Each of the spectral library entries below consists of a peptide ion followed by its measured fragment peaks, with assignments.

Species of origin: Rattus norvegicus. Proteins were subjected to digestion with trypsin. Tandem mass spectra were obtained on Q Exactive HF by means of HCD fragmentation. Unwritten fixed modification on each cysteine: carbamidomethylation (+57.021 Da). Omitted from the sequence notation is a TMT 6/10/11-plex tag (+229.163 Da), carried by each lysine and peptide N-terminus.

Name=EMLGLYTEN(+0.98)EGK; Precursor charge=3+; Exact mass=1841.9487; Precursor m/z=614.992
ProductMz  int  ion
101.071  318
102.055  232  immonium E
110.072  662
120.081  344
136.076  1000  immonium Y
175.119  203
213.088  189
230.171  551  tag ion
248.181  295
315.259  145
343.255  391
376.276  708  y1
396.218  182
433.298  916  y2
442.324  350
459.277  175
475.345  241
529.356  789
562.341  350  y3
566.324  249
598.378  476
603.338  179  b3
606.346  582
625.343  162
660.361  846  b4
661.355  198
677.367  692  y4
719.442  178
734.405  264
745.449  181  a5
753.401  174
773.444  976  b5
776.880  247
777.381  326
788.400  174  y5-18
791.425  525
806.409  213  y5
904.513  161
936.509  259  b6
1018.554  379
//
Match probability: 0.99